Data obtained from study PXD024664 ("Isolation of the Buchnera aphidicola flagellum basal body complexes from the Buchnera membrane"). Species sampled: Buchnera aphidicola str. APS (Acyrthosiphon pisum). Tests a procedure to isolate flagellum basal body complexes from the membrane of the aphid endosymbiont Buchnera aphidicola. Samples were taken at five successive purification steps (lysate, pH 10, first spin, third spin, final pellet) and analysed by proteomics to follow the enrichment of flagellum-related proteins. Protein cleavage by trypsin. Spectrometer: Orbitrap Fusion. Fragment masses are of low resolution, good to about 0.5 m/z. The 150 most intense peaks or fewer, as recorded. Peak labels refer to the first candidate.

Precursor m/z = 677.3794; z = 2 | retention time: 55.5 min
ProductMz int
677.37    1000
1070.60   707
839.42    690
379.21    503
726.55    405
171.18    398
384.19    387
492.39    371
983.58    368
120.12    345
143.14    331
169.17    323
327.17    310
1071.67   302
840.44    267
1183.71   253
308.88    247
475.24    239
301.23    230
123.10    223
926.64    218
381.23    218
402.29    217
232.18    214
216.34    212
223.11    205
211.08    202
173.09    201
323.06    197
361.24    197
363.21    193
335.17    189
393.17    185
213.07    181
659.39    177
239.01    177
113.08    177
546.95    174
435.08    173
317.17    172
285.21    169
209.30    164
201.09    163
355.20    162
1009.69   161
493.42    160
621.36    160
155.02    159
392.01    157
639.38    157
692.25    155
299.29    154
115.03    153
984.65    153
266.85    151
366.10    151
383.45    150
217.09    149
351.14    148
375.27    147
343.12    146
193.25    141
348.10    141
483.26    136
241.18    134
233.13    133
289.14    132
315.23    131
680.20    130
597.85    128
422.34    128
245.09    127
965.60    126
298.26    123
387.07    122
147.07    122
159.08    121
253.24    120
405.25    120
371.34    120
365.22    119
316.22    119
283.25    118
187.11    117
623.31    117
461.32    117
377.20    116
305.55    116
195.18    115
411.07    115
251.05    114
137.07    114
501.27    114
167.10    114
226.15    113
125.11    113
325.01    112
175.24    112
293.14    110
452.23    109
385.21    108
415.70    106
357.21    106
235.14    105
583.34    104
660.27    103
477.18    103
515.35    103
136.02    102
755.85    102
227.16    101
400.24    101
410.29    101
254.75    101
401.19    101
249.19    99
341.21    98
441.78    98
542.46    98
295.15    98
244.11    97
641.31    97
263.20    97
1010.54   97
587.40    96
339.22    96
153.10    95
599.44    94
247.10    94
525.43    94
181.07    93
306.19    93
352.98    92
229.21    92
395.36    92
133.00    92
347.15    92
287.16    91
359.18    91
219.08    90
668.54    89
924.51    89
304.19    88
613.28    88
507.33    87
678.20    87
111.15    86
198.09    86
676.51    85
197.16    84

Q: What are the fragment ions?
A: 1070.60: y10+ | 839.42: y7+ | 379.21: y3+ | 726.55: y6+ | 171.18: b2+ | 492.39: y4+ | 983.58: y9+ | 120.12: immonium F | 143.14: a2+ | 1071.67: y10+ isotope | 840.44: y7+ isotope | 1183.71: y11+ | 926.64: y8+ | 232.18: y2+ | 361.24: y3-H2O+ | 493.42: y4+ isotope | 621.36: y5-H2O+ | 639.38: y5+ | 984.65: y9+ isotope | 965.60: y9-H2O+ | 371.34: b4+ | 175.24: y1+ | 515.35: b6+ | 410.29: b5-H2O+ | 153.10: b2-H2O+ | 668.54: precursor-H2O++

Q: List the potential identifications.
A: GILSGSLSFIFGR - confident, 99%

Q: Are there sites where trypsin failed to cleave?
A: None were missed.